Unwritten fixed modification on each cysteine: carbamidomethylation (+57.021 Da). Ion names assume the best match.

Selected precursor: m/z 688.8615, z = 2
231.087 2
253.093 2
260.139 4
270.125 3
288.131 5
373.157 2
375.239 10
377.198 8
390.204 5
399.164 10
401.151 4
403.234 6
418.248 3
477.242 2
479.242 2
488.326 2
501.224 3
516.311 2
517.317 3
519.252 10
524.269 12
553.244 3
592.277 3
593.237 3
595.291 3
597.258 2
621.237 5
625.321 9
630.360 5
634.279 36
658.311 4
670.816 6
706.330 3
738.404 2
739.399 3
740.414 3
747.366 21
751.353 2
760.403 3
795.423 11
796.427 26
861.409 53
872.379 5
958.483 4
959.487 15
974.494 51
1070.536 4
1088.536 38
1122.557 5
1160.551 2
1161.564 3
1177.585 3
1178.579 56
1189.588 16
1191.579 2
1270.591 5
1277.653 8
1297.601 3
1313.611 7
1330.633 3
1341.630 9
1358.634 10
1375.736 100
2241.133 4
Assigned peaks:
ion	m/z
y3	390.204
y4	519.252
y5	634.279
y6	747.366
y7	861.409
y8	974.494
y10	1178.579
y11	1277.653
b4	403.234
b5	516.311
b6	630.360
y8-NH3++	479.242
y10-H2O	1160.551
y10-NH3	1161.564
a4	375.239
a5	488.326
Likeliest peptide: VVGFLNIDESQR
Reliability: high
Modifications: none
Precursor mass error: -0.8 ppm
Explained intensity: 41%
Backbone bonds with an ion: 8 of 11
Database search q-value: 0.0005
Protein match: Rho GTPase-activating protein 1 (ARHGAP1, Q07960)
Protein's organism: Homo sapiens
Measured neutral mass: 1375.708 Da
Peptide ends: one end was not made by the enzyme
Residues the ladder does not order: G3-F4, S10-R12

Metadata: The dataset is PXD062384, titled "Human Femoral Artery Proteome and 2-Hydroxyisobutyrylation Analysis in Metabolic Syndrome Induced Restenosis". The specimen is from Homo sapiens. The study examines how metabolic syndrome relates to restenosis after stenting in peripheral arterial disease, profiling the proteome and lysine 2-hydroxyisobutyrylation (Khib) in human femoral artery tissue. Whole-proteome and Khib-modified peptide analyses were performed on restenotic vessels from patients with and without metabolic syndrome. Digestion enzyme: trypsin. Source instrument: timsTOF Pro. These are deconvoluted peaks, so an ion of higher charge, the precursor included, can appear at its 1+ m/z.